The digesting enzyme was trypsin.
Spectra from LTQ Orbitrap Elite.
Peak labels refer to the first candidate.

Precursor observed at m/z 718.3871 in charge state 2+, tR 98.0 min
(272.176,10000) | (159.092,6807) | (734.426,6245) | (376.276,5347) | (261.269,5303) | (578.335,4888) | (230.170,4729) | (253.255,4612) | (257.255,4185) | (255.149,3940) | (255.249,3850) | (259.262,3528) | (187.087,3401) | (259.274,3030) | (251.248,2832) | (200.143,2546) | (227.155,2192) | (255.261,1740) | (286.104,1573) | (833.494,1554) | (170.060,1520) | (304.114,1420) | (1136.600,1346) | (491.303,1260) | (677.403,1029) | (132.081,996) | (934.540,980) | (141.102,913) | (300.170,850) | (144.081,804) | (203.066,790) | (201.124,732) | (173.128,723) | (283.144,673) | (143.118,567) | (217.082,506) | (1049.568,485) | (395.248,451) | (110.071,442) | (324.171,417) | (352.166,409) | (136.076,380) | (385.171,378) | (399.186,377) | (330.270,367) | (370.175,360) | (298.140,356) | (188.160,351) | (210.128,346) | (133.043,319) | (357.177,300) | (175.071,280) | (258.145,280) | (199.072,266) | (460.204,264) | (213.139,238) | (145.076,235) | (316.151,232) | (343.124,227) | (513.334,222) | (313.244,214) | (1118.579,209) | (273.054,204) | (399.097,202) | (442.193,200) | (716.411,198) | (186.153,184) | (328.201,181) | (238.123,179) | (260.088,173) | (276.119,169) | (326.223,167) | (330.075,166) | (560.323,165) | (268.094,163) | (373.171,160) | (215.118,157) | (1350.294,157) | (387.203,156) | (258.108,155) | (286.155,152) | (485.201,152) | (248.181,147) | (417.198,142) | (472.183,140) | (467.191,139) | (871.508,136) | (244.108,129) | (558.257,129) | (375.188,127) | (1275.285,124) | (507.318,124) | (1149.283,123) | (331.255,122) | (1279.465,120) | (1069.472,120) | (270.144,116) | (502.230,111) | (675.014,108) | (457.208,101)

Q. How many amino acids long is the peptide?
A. Peptide length = 11 residues.

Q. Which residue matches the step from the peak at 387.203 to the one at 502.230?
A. With a residue mass of 115.027, aspartate (D) matches the gap of 115.027.

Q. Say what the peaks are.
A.
y1: 376.28
y2: 491.30
y3: 578.34
y4: 677.40
y5: 734.43
y6: 833.49
y7: 934.54
y8: 1049.57
y9: 1136.60
b2: 300.17
b3: 387.20
b4: 502.23
y3-H2O: 560.32
y5-H2O: 716.41
a2: 272.18
internal TVG: 258.15
internal SDT-H2O: 286.10
internal ISD-H2O: 298.14
internal SDT: 304.11
internal ISD: 316.15
internal DTVG: 373.17
internal ISDT: 417.20
Imm-W: 159.09
tag ion: 230.17

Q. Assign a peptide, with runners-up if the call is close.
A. WISDTVGVSDK(tmt) (0.99)

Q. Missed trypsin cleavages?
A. None present.

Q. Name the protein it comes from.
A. Periplasmic divalent cation tolerance protein (MGAL_10B025491, A0A8B6HSX7), residues 133 to 143.

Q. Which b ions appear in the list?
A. b2, b3 and b4.

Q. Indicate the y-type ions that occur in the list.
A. y1, y2, y3, y4, y5, y6, y7, y8 and y9.